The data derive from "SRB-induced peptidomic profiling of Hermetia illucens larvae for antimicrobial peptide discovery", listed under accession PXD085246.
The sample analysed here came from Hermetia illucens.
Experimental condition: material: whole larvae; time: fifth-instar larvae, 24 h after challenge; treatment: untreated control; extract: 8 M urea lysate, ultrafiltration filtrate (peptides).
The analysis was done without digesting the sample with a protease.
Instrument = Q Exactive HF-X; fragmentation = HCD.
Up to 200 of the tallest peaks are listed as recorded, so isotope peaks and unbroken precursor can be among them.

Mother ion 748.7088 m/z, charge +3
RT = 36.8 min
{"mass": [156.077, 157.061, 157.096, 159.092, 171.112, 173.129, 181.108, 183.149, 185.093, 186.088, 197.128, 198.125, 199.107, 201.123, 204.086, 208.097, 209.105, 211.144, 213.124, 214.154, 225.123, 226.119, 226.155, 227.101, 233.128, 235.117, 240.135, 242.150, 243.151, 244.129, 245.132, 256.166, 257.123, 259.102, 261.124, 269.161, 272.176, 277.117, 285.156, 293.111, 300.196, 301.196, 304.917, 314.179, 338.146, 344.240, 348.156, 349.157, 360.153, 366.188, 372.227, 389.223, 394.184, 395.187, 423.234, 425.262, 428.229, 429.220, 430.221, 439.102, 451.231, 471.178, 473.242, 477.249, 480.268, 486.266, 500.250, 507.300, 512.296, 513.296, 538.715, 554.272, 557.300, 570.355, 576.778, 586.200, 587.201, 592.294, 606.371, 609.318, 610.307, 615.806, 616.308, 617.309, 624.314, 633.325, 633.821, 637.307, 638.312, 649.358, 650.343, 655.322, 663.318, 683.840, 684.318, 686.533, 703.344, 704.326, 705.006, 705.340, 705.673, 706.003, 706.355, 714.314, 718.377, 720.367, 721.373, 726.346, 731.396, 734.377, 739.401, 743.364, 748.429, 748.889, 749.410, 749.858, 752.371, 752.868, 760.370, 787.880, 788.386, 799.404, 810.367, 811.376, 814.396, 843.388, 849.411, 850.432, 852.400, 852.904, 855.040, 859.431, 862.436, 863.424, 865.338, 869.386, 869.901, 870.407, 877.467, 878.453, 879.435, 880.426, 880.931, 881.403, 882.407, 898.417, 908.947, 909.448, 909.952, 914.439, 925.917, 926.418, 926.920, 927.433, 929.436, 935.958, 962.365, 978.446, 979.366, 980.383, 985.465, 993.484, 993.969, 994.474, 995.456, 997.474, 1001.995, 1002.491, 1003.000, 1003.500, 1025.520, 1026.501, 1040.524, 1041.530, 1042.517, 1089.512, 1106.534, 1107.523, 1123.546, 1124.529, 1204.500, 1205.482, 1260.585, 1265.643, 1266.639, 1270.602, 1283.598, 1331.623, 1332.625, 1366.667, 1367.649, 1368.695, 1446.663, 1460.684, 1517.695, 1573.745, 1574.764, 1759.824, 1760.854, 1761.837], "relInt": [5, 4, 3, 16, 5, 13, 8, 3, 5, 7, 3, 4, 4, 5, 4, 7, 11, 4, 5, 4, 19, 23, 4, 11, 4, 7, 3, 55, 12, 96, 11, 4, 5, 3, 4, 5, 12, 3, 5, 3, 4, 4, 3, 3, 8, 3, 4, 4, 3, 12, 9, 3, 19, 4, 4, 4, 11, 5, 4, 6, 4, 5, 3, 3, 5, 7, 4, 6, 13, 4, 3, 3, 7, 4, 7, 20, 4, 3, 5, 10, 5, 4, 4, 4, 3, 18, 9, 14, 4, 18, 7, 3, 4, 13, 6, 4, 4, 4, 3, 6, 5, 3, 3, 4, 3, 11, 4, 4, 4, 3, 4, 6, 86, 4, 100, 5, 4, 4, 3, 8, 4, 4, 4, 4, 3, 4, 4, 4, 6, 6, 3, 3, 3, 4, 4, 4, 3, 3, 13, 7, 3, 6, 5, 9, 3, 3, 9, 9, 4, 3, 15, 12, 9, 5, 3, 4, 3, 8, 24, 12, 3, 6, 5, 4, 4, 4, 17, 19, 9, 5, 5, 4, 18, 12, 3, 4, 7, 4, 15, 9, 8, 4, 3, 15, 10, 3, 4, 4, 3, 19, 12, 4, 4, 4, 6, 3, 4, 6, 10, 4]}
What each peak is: 159.092 W immonium, 214.154 a2, 225.123 b2-NH3, 226.119 y2-H2O, 227.101 y2-NH3, 242.150 b2, 243.151 b2 iso1, 244.129 y2, 245.132 y2 iso1, 314.179 int(ANK), 338.146 int(EAH), 372.227 y3, 428.229 b3, 451.231 int(IEAH), 477.249 int(YANK), 486.266 y4, 500.250 int(WIEA), 557.300 y5, 683.840 y11²⁺, 703.344 y6-NH3, 720.367 y6, 721.373 y6 iso1, 743.364 y12-H2O²⁺, 752.371 y12²⁺, 752.868 y12²⁺ iso1, 787.880 y13²⁺, 788.386 y13²⁺ iso1, 810.367 int(PYKEEY), 811.376 int(PYKEEY) iso1, 843.388 y14-H2O²⁺, 849.411 y7, 852.400 y14²⁺, 852.904 y14²⁺ iso1, 878.453 b7, 908.947 y15²⁺, 909.448 y15²⁺ iso1, 909.952 y15²⁺ iso2, 978.446 y8, 993.484 y16-NH3²⁺, 1001.995 y16²⁺, 1002.491 y16²⁺ iso1, 1003.000 y16²⁺ iso2, 1003.500 y16²⁺ iso3, 1040.524 b17-H2O²⁺, 1089.512 y9-NH3, 1106.534 y9, 1366.667 y11, 1574.764 y13
Assignment: LQWIEAHPYKEEYANKPQ (0.99)
Elemental formula: C104H150N26O30
Error: +1.5 ppm
Matched intensity: 34%
Cleavages seen: 14 of 17
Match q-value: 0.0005
Neutral mass: 2243.105 Da
Order not fixed by the main ion series: L1-Q2, P8-Y9, P17-Q18